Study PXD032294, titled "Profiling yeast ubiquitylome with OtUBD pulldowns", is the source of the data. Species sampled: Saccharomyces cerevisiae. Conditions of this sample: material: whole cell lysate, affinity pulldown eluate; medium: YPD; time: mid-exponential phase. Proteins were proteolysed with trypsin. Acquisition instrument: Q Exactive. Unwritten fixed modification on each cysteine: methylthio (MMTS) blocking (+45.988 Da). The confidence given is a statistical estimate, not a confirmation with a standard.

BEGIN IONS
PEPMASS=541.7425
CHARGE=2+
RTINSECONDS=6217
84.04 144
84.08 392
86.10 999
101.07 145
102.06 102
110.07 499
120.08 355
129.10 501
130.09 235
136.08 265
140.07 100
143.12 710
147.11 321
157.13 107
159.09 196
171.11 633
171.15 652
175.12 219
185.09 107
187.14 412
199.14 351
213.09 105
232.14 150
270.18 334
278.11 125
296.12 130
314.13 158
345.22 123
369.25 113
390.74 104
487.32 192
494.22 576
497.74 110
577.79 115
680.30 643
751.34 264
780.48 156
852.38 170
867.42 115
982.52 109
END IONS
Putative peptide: ETTAWCIGR, firm, 99%
Theoretical neutral mass: 1081.4685 Da
Mass error: +1.8 ppm
Explained intensity: 34%
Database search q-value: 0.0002
Protein's organism: Saccharomyces cerevisiae
Neutral mass: 1081.470 Da
Residues whose order the peaks leave open: E1-T2
Assigned peaks: 84.04 = immonium E-18, 86.10 = immonium L/I, 102.06 = a1, 159.09 = immonium W, 175.12 = y1, 213.09 = b2-18, 232.14 = y2, 314.13 = b3-18, 345.22 = y3, 494.22 = y4, 680.30 = y5, 751.34 = y6, 852.38 = y7